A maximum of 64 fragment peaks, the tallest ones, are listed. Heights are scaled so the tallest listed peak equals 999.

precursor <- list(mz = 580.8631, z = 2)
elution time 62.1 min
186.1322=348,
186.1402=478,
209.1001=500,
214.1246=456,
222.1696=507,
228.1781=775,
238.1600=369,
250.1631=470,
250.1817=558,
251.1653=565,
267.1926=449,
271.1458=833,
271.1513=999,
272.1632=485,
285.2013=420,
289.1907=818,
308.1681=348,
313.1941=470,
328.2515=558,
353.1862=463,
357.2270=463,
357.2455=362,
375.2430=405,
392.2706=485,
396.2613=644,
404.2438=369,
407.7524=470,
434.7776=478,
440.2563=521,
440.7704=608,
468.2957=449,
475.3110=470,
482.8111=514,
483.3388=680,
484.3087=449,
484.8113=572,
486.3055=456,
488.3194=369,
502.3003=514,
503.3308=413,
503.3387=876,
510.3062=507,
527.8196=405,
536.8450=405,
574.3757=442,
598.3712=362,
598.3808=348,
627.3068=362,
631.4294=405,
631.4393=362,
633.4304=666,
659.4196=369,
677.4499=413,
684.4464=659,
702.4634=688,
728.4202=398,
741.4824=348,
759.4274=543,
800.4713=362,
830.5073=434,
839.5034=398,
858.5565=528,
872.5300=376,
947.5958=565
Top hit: MLTLASKLKR
Confidence: 0.60
Measured neutral mass: 1159.712 Da
Annotated peaks: 285.20 y2-H2O, 484.81 b9-H2O++, 631.43 y5, 684.45 y6-H2O, 702.46 y6

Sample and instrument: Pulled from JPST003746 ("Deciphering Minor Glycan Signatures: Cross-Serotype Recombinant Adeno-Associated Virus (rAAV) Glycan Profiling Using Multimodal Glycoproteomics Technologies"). Sample details: organism: adeno-associated virus (recombinant vector); strain: AAV serotype 5; material: purified recombinant AAV vector preparation. The protease here was Asp-N. Measurements were performed with timsTOF fleX MALDI-2 as the instrument.